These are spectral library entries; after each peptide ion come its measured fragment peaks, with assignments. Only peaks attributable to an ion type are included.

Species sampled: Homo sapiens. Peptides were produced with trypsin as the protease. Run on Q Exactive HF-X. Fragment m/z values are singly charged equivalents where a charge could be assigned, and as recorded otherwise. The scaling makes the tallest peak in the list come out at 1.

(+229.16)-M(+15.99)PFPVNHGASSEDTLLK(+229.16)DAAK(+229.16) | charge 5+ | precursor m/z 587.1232
m/z=1103.721 | intensity=1.00 | ann=y6
m/z=990.637 | intensity=0.76 | ann=y5
m/z=230.171 | intensity=0.70 | ann=tag ion
m/z=447.314 | intensity=0.49 | ann=y2
m/z=377.206 | intensity=0.40 | ann=b1
m/z=376.276 | intensity=0.35 | ann=y1
m/z=1614.747 | intensity=0.33 | ann=b13
m/z=633.378 | intensity=0.25 | ann=y4
m/z=518.351 | intensity=0.22 | ann=y3
m/z=110.071 | intensity=0.22 | ann=imm. H
m/z=593.333 | intensity=0.22 | ann=a3
m/z=1216.805 | intensity=0.21 | ann=y7
m/z=1550.748 | intensity=0.21 | ann=b13-CH4SO
m/z=1697.783 | intensity=0.21 | ann=b14-H2O
m/z=1125.574 | intensity=0.17 | ann=b8
m/z=1196.611 | intensity=0.17 | ann=b9
m/z=621.329 | intensity=0.15 | ann=b3
m/z=867.495 | intensity=0.13 | ann=b6-CH4SO
m/z=473.293 | intensity=0.13 | ann=internal K(+229.16)D
m/z=1061.575 | intensity=0.13 | ann=b8-CH4SO
m/z=931.493 | intensity=0.12 | ann=b6
m/z=1132.614 | intensity=0.11 | ann=b9-CH4SO
m/z=557.330 | intensity=0.10 | ann=b3-CH4SO
m/z=1068.552 | intensity=0.09 | ann=b7
m/z=471.350 | intensity=0.09 | ann=internal LK(+229.16)
m/z=1499.717 | intensity=0.09 | ann=b12
m/z=1283.644 | intensity=0.09 | ann=b10
m/z=1352.666 | intensity=0.08 | ann=b11-H2O
m/z=1004.553 | intensity=0.08 | ann=b7-CH4SO
m/z=1265.634 | intensity=0.08 | ann=b10-H2O
m/z=1317.854 | intensity=0.07 | ann=y8
m/z=1481.709 | intensity=0.07 | ann=b12-H2O
m/z=1715.795 | intensity=0.06 | ann=b14
m/z=1435.720 | intensity=0.06 | ann=b12-CH4SO
m/z=102.055 | intensity=0.06 | ann=imm. E
m/z=753.452 | intensity=0.05 | ann=b5-CH4SO
m/z=120.081 | intensity=0.05 | ann=imm. F
Posterior probability: 0.99